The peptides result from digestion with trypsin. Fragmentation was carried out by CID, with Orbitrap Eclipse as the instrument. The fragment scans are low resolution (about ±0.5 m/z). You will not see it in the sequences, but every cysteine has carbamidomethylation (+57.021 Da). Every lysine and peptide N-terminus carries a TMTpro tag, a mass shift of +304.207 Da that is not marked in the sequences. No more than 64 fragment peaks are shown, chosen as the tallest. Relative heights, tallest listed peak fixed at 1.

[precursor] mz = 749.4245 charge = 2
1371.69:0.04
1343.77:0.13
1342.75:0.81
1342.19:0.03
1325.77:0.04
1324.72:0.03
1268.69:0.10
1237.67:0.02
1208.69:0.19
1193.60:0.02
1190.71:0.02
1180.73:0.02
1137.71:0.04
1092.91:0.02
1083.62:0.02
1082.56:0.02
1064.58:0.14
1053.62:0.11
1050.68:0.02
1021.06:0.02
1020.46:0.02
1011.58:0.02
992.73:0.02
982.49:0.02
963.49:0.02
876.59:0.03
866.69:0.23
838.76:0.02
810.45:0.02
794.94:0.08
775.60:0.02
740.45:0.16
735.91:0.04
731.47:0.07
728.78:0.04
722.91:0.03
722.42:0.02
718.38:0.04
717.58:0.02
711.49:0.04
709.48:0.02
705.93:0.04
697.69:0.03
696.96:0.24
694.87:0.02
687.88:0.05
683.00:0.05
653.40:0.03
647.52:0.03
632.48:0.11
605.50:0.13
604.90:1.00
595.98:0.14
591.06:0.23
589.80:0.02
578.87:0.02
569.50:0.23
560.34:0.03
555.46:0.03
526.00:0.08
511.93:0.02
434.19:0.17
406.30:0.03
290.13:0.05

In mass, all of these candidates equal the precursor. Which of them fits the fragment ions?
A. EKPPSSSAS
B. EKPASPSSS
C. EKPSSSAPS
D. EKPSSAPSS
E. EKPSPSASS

D; EKPSSAPSS.

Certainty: 99%
Ion assignments:
290.13,y3
406.30,a1
434.19,b1
569.50,b5 2+
595.98,b6-H2O 2+
604.90,b6 2+
632.48,y7
696.96,b8 2+
740.45,precursor-H2O 2+
866.69,b2
1050.68,b4
1064.58,y8
1137.71,b5
1180.73,a6
1190.71,b6-H2O
1208.69,b6